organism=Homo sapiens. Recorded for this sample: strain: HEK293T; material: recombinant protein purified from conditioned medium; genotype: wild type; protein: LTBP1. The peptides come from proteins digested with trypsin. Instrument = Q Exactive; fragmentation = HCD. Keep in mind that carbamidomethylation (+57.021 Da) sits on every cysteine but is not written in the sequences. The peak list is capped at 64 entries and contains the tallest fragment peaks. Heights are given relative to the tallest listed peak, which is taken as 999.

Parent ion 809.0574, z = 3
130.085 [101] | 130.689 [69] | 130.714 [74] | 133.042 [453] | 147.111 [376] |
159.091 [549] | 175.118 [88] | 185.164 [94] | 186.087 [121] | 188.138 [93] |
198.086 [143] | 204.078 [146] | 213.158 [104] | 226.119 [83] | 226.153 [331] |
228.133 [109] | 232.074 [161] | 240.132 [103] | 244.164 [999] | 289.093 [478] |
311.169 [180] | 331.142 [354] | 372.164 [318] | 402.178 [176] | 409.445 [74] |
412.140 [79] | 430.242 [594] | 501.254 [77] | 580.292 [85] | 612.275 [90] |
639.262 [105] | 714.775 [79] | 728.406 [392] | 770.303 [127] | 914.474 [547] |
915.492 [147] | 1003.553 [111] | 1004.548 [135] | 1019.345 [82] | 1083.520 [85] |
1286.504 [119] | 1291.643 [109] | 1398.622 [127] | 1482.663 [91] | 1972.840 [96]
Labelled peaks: y1 +K 147.111 | y2 +P 244.164 | y3 +W 430.242 | y6 +GQI 728.406 | y7 +W 914.474 | b3 +IGC 331.142 | b4 +A 402.178 | y1-NH3 130.085 | y2-H2O 226.153 | b6-NH3 612.275 | int(GQ) 186.087 | int(CA-CO) 204.078 | int(IN) 228.133 | int(CA) 232.074 | int(GCA) 289.093 | int(WGQ) 372.164 | int(CHN) 412.140 | immonium C(cam) 133.042 | immonium W 159.091
Putative peptide: IGCAINLCHNMNIWGQIWPK 0.90
Modifications: only the fixed ones; Molecular formula: C108H165N31O27S3; Calculated mass: 2424.1653 Da; Mass error: -6.2 ppm; Share of listed intensity explained: 70%; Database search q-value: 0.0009; Protein: Cysteine-rich secretory protein LCCL domain-containing 1 (CRISPLD1, Q9H336); Protein positions: 179-198; Order taken from the database: I1-C3, I5-I13, G15-I17